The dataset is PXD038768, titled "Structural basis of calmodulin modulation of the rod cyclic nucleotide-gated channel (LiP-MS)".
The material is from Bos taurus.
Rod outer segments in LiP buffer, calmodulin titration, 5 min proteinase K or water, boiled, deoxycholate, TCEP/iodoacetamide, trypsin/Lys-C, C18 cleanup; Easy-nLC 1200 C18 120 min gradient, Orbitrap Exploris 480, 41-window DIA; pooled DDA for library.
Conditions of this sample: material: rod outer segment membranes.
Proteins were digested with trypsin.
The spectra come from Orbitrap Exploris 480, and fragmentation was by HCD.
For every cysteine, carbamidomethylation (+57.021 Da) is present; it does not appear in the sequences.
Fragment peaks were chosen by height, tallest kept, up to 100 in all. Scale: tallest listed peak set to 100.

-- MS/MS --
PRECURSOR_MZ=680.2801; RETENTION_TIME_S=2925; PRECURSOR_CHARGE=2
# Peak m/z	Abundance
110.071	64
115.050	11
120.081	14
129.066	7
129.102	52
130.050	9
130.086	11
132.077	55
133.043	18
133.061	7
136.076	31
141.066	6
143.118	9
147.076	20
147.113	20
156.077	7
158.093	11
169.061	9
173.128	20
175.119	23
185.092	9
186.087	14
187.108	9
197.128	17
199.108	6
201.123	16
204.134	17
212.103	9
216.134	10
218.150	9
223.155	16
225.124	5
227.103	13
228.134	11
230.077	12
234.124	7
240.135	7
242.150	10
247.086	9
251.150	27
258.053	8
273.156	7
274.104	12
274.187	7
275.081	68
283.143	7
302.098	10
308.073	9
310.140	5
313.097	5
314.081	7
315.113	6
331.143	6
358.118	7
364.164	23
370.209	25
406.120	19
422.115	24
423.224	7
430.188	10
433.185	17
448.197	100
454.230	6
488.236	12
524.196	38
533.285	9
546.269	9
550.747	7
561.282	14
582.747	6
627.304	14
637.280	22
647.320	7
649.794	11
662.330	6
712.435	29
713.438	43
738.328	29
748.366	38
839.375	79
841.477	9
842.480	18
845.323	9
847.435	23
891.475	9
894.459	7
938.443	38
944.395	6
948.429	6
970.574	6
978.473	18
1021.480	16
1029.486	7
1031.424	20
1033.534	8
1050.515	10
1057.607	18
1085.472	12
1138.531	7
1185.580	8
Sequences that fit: {"NCM[Oxidation]VTTLCCGK": "99%"}
Theoretical neutral mass: 1358.5451 Da
Explained intensity: 30%
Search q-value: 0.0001
Species: Bos taurus
Observed mass: 1358.546 Da
Fragment ions: y1-H2O = 129.102 | y1-NH3 = 130.086 | imm. C(cam) = 133.043 | y1 = 147.113 | y2-NH3 = 187.108 | y2 = 204.134 | a2 = 247.086 | b2-NH3 = 258.053 | b2 = 275.081 | b3-CH4SO = 358.118 | y3 = 364.164 | b3 = 422.115 | y4 = 524.196 | y5 = 637.280 | y6 = 738.328 | y7 = 839.375 | y8 = 938.443 | y9-CH4SO = 1021.480 | y9 = 1085.472